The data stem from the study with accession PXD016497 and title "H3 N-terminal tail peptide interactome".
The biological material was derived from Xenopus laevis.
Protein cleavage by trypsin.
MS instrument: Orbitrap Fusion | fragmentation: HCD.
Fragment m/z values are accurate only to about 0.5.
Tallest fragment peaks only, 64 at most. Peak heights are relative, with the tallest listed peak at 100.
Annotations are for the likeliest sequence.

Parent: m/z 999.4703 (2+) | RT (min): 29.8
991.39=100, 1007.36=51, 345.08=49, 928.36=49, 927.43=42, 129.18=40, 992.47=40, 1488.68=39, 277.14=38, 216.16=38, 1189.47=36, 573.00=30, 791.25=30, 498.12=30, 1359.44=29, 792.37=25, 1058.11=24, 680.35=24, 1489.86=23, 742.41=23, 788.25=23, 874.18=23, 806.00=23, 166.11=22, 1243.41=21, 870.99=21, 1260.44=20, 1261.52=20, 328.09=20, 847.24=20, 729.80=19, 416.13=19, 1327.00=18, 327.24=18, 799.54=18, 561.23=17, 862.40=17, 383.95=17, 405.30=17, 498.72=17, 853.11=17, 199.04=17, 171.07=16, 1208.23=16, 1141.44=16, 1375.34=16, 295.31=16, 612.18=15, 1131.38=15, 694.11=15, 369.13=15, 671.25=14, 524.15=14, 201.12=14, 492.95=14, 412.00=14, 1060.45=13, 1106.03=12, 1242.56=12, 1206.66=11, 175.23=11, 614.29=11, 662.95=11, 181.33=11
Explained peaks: {"y1 +F": 166.11, "y9": 1007.36, "b2 +TV": 201.12, "b9": 862.40, "b10 +E": 991.39, "b12 +PT": 1189.47, "b13 +A": 1260.44, "b14 2+ +V": 680.35, "b15 +E": 1488.68, "y7-H2O": 791.25, "b4-NH3": 369.13, "b13-H2O": 1242.56, "b13-NH3": 1243.41, "a11": 1060.45, "b10 isotope": 992.47, "b13 isotope": 1261.52, "b15 isotope": 1489.86}
Rank 1: TVKGSSSSQEPTAVESQEF
Reliability: 0.99
Not ruled out: none
Elemental formula: C83H132N22O35
Calculated monoisotopic mass: 1996.9225 Da
Error: +1.8 ppm
Backbone bonds with an ion: 8 of 18
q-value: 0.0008
From protein: Histone H2A (h2ac1.S, Q6DKE3)
Order not shown by the fragments: T1-V2, K3-Q9, P11-T12, S16-E18